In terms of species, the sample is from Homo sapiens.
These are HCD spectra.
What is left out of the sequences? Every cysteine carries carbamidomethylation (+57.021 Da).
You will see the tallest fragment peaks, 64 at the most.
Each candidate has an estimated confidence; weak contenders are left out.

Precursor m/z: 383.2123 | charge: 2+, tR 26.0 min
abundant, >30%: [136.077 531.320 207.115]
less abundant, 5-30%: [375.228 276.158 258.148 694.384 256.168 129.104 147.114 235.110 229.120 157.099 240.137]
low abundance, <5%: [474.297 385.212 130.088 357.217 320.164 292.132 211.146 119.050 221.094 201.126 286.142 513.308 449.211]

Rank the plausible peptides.
AYGVVEK
Conf.: 0.99
Not ruled out: n/a

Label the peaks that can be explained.
Y immonium = 136.077, y5 = 531.320, a2 = 207.115, y3 = 375.228, y2 = 276.158, y2-H2O = 258.148, y6 = 694.384, internal GVV = 256.168, y1-H2O = 129.104, y1 = 147.114, b2 = 235.110, internal VE = 229.120, internal GV = 157.099, y4 = 474.297, internal GVVE = 385.212, y1-NH3 = 130.088, y3-H2O = 357.217, internal YGV = 320.164, b3 = 292.132, internal YG = 221.094, internal VE-CO = 201.126, y5-H2O = 513.308